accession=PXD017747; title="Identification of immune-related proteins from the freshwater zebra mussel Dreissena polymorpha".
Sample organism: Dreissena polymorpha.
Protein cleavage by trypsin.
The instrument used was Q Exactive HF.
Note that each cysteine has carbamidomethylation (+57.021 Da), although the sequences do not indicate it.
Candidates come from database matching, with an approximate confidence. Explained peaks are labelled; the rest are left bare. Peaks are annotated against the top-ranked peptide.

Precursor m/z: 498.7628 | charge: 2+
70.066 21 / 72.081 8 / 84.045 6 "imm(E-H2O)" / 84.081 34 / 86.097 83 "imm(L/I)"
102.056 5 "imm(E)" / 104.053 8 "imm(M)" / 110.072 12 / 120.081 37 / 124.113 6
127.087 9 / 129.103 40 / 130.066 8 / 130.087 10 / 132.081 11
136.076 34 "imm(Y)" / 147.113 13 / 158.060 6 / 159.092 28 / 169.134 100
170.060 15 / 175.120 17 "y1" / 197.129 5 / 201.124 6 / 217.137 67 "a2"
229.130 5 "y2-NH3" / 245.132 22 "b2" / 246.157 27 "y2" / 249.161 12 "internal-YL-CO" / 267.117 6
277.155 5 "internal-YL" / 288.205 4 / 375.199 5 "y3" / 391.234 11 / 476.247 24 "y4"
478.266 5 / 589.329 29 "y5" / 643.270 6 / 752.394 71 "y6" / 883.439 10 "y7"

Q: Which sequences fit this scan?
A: LMYLTEAR
Reliability: 0.99
Other contenders: -

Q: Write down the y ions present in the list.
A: y1, y2, y3, y4, y5, y6 and y7.

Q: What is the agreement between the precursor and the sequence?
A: The expected m/z is 498.7628, making the error 0.0 ppm.